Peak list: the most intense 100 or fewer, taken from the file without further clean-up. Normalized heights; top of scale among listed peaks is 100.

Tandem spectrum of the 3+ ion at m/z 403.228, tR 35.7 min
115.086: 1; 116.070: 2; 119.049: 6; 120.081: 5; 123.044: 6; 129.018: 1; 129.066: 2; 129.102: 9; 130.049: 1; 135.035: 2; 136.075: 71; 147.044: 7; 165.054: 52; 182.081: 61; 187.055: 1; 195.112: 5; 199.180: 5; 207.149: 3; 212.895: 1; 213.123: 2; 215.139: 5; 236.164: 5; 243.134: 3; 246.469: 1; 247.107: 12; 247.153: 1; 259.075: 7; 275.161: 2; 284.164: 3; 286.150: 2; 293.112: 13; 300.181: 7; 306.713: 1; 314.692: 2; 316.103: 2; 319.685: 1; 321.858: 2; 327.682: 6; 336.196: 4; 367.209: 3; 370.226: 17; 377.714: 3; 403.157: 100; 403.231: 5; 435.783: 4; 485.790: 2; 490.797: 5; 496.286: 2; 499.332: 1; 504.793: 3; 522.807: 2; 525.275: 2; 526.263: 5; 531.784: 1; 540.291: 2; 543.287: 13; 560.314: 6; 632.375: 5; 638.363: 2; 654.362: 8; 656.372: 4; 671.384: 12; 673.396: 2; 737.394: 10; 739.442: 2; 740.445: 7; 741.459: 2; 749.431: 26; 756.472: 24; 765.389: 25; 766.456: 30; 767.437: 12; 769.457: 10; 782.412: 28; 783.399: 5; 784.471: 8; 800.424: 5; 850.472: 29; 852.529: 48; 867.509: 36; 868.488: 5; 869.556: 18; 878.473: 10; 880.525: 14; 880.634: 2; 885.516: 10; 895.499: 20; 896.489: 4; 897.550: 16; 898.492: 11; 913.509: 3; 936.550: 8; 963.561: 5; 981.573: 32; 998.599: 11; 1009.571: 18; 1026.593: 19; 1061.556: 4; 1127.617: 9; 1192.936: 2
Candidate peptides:
1. KEREKILEY (very high, 99%)
PTMs: none
Bond coverage: 6 of 8
From protein: Desmoplakin (DSP, P15924)
Observed mass: 1206.662 Da
Marked peaks:
mz,ion
136.075,imm(Y)
182.081,y1
766.456,b6-H2O
756.472,a6
1026.593,b8
869.556,a7
1009.571,b8-NH3
897.550,b7
880.525,b7-NH3
293.112,y2-H2O
543.287,b4
767.437,b6-NH3
671.384,b5
998.599,a8
784.471,b6
654.362,b5-NH3
327.682,b5-NH3++
526.263,b4-NH3
1061.556,y8-H2O
336.196,b5++
504.793,b8-H2O++
540.291,y8++
525.275,b4-H2O

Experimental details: Species sampled: Homo sapiens. Recorded for this sample: strain: CAMA-1; material: cell line; health: breast adenocarcinoma (HR+); treatment: abemaciclib. Digestion protocol: none (no protease). The peptides were measured on LTQ FT.